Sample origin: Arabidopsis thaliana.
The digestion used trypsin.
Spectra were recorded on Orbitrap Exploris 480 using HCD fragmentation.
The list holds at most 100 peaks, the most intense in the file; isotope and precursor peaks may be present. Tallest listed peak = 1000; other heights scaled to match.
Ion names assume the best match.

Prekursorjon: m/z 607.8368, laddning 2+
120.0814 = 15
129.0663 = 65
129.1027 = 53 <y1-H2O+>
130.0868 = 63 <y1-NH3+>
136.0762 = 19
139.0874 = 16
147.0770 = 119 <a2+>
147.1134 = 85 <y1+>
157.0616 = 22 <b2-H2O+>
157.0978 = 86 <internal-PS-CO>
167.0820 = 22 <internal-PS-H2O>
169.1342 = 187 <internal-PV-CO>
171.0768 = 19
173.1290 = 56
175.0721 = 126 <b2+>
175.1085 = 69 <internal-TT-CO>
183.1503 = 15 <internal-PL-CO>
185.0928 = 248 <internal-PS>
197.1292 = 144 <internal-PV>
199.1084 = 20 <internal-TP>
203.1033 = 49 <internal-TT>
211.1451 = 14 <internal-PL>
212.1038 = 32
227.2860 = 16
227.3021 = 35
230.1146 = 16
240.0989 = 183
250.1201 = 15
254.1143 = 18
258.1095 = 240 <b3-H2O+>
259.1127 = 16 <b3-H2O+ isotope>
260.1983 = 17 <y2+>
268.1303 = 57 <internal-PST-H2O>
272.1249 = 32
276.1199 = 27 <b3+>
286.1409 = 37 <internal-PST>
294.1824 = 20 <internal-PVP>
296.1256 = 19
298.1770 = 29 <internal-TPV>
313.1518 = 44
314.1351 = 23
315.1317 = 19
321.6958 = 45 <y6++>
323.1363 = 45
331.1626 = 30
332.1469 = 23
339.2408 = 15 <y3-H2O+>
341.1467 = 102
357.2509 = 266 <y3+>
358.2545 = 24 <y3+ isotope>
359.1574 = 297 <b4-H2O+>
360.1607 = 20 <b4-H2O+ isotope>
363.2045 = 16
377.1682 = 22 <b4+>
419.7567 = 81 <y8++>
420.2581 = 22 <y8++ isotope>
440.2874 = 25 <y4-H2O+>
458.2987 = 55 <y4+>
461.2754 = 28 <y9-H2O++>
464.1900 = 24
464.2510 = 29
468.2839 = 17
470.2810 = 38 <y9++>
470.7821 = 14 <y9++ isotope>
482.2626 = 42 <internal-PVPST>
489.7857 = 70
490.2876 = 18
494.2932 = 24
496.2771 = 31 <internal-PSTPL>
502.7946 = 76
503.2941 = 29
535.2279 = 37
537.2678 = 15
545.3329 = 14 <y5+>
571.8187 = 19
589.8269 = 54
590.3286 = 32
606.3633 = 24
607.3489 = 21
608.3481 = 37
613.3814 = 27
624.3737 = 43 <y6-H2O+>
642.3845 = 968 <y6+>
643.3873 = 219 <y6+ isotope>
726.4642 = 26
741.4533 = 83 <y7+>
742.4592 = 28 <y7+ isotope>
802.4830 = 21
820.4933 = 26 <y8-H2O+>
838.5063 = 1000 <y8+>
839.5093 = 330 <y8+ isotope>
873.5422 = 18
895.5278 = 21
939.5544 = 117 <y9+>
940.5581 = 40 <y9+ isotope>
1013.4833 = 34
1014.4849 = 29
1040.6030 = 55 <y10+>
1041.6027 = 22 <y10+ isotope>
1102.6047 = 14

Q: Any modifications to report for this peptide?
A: No, none.

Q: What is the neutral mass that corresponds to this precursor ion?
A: Applying (m/z − 1.00728) × 2 yields 1213.659 Da.

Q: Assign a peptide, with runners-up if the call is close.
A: SSTTPVPSTPLK
Match confidence: 99%
Alternatives: none